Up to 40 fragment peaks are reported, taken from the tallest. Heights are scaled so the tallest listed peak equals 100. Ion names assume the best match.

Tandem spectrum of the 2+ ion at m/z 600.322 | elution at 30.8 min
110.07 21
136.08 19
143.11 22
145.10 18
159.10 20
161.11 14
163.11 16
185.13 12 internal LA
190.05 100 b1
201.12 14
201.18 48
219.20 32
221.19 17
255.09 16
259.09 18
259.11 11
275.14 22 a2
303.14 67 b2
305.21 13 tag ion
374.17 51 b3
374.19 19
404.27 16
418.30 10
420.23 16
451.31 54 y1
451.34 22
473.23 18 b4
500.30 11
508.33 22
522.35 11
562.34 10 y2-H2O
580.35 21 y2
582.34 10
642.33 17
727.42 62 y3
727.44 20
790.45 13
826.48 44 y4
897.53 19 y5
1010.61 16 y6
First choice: [+42.0106]-M[+15.9949]LAVFEK[+304.2054]
Confidence in the match: confident
Also possible: none
Modifications: acetylation on the N-terminus, oxidation on M1 and an iTRAQ 8-plex tag on K7
Cleavages seen: 6 of 6
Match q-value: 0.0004
Neutral mass: 1198.629 Da

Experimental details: The sample was prepared from Arachis hypogaea. Sample details: run type: fraction series; material: shell; extract: high-pH reversed-phase peptide fraction; itraq channels: mixed treatment conditions. Cleaved with trypsin. The mass spectrometer used for acquisition was TripleTOF 5600.